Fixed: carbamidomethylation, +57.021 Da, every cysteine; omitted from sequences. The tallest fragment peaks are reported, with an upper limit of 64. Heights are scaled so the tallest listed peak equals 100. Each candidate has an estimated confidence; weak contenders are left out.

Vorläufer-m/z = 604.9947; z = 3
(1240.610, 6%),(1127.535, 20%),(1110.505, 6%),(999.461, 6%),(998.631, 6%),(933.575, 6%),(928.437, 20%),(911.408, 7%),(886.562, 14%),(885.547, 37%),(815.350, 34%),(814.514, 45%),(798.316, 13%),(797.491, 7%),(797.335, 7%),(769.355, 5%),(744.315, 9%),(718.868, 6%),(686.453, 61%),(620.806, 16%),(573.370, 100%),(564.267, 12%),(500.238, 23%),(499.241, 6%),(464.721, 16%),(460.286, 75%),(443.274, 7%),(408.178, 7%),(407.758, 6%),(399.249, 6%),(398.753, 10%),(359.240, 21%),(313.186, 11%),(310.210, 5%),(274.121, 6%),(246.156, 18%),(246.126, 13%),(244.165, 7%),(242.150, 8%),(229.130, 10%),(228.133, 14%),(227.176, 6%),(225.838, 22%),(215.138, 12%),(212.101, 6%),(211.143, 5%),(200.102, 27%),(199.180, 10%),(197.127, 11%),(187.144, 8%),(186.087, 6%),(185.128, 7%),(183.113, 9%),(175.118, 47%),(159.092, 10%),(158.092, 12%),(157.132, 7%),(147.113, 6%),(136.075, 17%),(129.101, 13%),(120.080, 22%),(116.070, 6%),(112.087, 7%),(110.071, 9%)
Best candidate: INSENADALAQLLTLAR
Posterior probability: 99%
Modified residues: none
Chemical formula: C77H133N23O27
Explained intensity: 73%
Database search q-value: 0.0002
Protein match: E3 ubiquitin-protein ligase UBR1 (UBR1, Q8IWV7)
Position in protein: 1218-1234
Taxon: Homo sapiens
Measured neutral mass: 1811.962 Da
Assignments: 175.118 (y1), 246.156 (y2), 359.240 (y3), 460.286 (y4), 573.370 (y5), 686.453 (y6), 814.514 (y7), 407.758 (y7^2), 885.547 (y8), 443.274 (y8^2), 998.631 (y9), 228.133 (b2), 744.315 (b7), 815.350 (b8), 928.437 (b9), 999.461 (b10), 1127.535 (b11), 1240.610 (b12), 158.092 (y1-NH3), 229.130 (y2-NH3), 797.491 (y7-NH3), 398.753 (y7-H2O^2), 399.249 (y7-NH3^2), 797.335 (b8-H2O), 798.316 (b8-NH3), 911.408 (b9-NH3), 1110.505 (b11-NH3), 157.132 (int. AL-CO), 185.128 (int. AL), 186.087 (int. NA), 187.144 (int. LT-CO), 197.127 (int. LT-H2O), 199.180 (int. LL-CO), 200.102 (int. AQ), 215.138 (int. LT), 227.176 (int. LL), 242.150 (int. QL), 313.186 (int. LAQ), 112.087 (immonium R-NH3)

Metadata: The sample material stems from Homo sapiens. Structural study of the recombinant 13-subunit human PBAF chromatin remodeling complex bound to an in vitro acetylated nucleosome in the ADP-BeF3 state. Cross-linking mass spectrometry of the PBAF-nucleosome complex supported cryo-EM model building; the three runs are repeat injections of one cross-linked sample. Sample conditions: strain: Expi293F; material: purified recombinant PBAF complex bound to acetylated nucleosome; treatment: DSS cross-linking with ADP-BeF3. Protease for the digest: trypsin. Fragmentation was carried out by HCD, with Q Exactive as the instrument.